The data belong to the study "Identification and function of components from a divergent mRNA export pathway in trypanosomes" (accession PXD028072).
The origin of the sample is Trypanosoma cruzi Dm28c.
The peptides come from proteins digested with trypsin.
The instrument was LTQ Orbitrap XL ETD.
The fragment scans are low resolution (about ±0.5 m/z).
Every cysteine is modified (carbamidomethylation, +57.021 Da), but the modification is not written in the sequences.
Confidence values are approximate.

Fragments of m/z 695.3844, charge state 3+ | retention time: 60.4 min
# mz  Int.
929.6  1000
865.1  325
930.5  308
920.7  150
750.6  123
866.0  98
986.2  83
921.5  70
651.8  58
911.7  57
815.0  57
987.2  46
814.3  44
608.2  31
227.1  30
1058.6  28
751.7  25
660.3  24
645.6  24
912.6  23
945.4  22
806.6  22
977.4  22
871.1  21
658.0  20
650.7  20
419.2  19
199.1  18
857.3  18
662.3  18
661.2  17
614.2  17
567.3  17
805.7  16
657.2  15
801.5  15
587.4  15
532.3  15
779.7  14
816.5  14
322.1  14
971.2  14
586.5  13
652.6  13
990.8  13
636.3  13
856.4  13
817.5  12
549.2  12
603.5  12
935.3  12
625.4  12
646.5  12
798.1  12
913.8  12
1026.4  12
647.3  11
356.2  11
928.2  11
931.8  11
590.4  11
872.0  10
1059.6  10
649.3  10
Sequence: LLETQISQILEQQHLYK - 0.50; else LLETQISQIIEQQHLYK - 0.50
Precursor neutral mass: 2083.131 Da
Fragment assignments for the leading candidate: y(7) at 945.4, y(8) at 1058.6, y(12)²⁺ at 750.6, y(13)²⁺ at 814.3, y(14)²⁺ at 865.1, y(15)²⁺ at 929.6, y(16)²⁺ at 986.2, b(2) at 227.1, y(15)-H2O²⁺ at 920.7, y(8) 13C at 1059.6